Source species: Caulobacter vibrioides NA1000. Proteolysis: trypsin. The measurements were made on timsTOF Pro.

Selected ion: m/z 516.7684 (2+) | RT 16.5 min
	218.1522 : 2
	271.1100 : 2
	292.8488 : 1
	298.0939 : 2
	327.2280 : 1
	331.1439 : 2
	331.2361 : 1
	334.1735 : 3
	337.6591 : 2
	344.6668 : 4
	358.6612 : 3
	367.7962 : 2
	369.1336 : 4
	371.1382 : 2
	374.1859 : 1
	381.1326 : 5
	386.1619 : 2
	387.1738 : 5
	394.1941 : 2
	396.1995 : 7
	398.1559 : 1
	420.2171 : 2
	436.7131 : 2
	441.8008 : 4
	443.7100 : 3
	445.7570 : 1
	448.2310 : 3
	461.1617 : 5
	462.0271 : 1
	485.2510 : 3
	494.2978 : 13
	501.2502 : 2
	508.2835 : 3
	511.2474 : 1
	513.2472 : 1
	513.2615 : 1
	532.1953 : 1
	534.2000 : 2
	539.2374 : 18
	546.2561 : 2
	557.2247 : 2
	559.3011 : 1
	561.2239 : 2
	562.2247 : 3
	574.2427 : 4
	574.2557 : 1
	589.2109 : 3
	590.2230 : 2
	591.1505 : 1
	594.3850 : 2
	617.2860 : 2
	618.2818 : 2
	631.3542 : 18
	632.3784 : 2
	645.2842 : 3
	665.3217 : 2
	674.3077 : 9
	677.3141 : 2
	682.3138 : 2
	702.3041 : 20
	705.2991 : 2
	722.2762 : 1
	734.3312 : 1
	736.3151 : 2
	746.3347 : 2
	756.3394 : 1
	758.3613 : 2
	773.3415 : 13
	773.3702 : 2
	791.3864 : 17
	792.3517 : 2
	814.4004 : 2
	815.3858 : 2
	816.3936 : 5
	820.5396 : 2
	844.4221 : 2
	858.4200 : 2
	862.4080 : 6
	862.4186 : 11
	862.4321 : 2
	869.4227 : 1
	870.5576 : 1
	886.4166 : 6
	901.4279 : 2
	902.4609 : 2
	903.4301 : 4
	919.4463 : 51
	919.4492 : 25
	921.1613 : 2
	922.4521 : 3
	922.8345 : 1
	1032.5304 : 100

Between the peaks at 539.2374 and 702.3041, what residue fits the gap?
Between the peaks lies a gap of 163.0667, matching tyrosine (Y), for which the residue mass is 163.0633.

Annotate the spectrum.
218.15 = y2 +AK; 331.24 = y3 +L; 494.30 = y4 +Y; 631.35 = y5 +H; 791.39 = y6 +C[Carbamidomethyl]; 396.20 = y6++; 862.42 = y7 +A; 919.45 = y8 +G; 539.24 = b5; 702.30 = b6 +Y; 815.39 = b7 +L; 886.42 = b8 +A; 443.71 = b8++; 511.25 = a5; 674.31 = a6; 1032.53 = precursor; 369.13 = int AC[Carbamidomethyl]H; 461.16 = int C[Carbamidomethyl]HY; 485.25 = int HYLA; 532.20 = int AC[Carbamidomethyl]HY; 574.24 = int C[Carbamidomethyl]HYL

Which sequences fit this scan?
LGAC[Carbamidomethyl]HYLAK [very strong, 99%]

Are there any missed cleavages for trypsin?
None present.